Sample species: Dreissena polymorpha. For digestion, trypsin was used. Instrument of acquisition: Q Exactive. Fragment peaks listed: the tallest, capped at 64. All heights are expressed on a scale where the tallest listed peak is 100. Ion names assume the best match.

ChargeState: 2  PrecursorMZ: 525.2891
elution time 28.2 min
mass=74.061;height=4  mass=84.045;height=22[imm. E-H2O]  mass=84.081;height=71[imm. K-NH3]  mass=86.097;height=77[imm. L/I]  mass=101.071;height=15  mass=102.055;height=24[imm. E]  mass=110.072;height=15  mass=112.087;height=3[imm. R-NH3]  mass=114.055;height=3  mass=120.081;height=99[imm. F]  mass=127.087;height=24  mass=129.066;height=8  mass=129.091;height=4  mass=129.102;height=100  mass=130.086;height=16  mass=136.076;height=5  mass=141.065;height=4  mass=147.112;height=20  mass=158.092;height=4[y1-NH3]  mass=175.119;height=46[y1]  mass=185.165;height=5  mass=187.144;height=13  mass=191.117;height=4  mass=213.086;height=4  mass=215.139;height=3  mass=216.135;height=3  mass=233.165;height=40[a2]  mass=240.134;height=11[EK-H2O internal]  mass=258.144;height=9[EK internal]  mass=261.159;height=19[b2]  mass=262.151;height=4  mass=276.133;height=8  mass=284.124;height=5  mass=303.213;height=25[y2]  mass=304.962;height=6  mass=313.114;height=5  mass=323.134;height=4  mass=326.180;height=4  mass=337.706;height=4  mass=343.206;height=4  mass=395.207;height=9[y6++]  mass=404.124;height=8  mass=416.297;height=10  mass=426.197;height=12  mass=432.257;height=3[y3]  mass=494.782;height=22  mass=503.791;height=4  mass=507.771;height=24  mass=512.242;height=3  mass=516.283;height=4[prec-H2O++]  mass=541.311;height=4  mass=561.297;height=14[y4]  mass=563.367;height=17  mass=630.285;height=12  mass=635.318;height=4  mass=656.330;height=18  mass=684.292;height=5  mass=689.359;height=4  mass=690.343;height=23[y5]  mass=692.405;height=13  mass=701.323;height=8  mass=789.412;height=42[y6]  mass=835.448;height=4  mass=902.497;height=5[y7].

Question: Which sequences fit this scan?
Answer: FLVEEEKR (very likely)

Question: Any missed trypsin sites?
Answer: The number of missed sites is 1: after K7.